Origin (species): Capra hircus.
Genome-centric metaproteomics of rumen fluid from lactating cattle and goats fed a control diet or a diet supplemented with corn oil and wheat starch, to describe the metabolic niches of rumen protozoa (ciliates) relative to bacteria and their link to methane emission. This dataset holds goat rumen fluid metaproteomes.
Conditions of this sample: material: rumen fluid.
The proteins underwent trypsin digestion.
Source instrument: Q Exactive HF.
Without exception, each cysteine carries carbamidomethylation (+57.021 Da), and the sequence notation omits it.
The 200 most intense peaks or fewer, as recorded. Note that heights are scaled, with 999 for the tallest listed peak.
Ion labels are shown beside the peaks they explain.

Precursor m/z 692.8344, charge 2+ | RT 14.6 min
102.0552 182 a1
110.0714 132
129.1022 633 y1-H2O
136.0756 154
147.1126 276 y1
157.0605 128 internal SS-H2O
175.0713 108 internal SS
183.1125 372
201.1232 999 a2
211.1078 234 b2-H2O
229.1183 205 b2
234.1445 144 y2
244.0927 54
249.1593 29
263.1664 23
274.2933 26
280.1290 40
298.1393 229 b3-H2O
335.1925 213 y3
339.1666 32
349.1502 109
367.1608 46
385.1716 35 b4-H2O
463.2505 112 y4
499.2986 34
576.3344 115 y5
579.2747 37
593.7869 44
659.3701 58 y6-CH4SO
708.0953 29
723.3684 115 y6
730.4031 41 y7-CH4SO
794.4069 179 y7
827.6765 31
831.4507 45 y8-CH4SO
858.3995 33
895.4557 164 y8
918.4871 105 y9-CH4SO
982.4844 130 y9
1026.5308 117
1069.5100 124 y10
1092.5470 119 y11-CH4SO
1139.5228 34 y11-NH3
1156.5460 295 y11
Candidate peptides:
1. EVSSSTAM(+15.99)IQTSK [0.99]
Intensity explained: 79%
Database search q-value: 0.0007
Protein match: IF rod domain-containing protein (LOC102179515, A0A452FBC7)
Residues: 302-314
Organism: Capra hircus